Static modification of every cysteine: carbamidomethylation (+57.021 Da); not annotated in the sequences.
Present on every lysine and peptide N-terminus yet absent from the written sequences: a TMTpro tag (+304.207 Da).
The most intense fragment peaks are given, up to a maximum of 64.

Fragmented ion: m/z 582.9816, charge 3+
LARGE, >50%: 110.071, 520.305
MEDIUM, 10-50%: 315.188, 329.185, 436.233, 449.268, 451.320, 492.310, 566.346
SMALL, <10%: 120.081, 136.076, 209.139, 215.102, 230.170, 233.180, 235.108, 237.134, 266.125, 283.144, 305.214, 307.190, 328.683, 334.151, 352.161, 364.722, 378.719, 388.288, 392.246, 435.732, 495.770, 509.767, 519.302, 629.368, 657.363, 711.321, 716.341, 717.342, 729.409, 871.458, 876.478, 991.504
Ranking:
#1 SGAHVDFYDK (near certain, 99%)
Explained intensity: 89%
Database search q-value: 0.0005
From protein: Sepiapterin reductase (SPR, P35270)
Species: Homo sapiens
Measured neutral mass: 1745.923 Da
Residues whose order the peaks leave open: none
Interpreted peaks:
m/z 110.071: imm(H)
m/z 120.081: imm(F)
m/z 136.076: imm(Y)
m/z 209.139: internal HV-CO
m/z 215.102: internal VD
m/z 237.134: internal HV
m/z 266.125: internal GAH
m/z 305.214: intact tag
m/z 329.185: b4²⁺
m/z 352.161: internal HVD
m/z 378.719: b5²⁺
m/z 392.246: b1
m/z 436.233: b6²⁺
m/z 449.268: b2
m/z 451.320: y1
m/z 492.310: a3
m/z 509.767: b7²⁺
m/z 520.305: b3
m/z 566.346: y2
m/z 629.368: a4
m/z 657.363: b4
m/z 729.409: y3
m/z 871.458: b6
m/z 876.478: y4
m/z 991.504: y5

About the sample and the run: Origin (species): Homo sapiens. Conditions of this sample: strain: PC3; fraction: 8. Enzymatic digestion was performed using trypsin. Precursors were fragmented using HCD; instrument: Q Exactive.